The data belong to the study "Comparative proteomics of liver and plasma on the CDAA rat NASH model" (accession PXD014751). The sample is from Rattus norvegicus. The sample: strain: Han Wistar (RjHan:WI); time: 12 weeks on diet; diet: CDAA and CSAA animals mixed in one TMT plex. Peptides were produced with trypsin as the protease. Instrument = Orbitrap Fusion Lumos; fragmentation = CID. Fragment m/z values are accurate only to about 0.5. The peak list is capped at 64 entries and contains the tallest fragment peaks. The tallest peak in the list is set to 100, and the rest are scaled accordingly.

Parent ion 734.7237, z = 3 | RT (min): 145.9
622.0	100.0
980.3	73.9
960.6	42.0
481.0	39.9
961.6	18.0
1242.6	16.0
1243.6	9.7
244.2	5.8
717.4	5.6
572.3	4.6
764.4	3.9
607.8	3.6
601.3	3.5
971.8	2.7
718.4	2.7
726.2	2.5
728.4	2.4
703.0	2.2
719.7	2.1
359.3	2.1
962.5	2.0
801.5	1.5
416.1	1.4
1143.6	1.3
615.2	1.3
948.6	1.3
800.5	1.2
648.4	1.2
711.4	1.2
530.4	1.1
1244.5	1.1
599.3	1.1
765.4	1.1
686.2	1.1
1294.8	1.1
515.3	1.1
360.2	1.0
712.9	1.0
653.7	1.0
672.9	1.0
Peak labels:
- 244.2: y2
- 601.3: y3
- 764.4: y4
- 960.6: y6
- 481.0: y6^2
- 728.4: b5
- 1143.6: b9
- 572.3: b9^2
- 1242.6: b10
- 622.0: b10^2
- 980.3: b14^2
- 765.4: y4 13C
- 961.6: y6 13C
- 1243.6: b10 13C
Interpretation: [TMT6plex]-GC[Carbamidomethyl]PALGDENVPVYK[TMT6plex]PQ
Reliability: 90%
Other candidates: none
Modifications: a TMT 6/10/11-plex tag on the N-terminus, carbamidomethylation on C2 and a TMT 6/10/11-plex tag on K14; Molecular formula: C92[13C]8H158N22[15N]2O29S; Theoretical neutral mass: 2201.1556 Da; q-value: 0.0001; Termini: one end was not made by the enzyme; Order not fixed by the main ion series: G1-L5, G6-N9, P11-V12, P15-Q16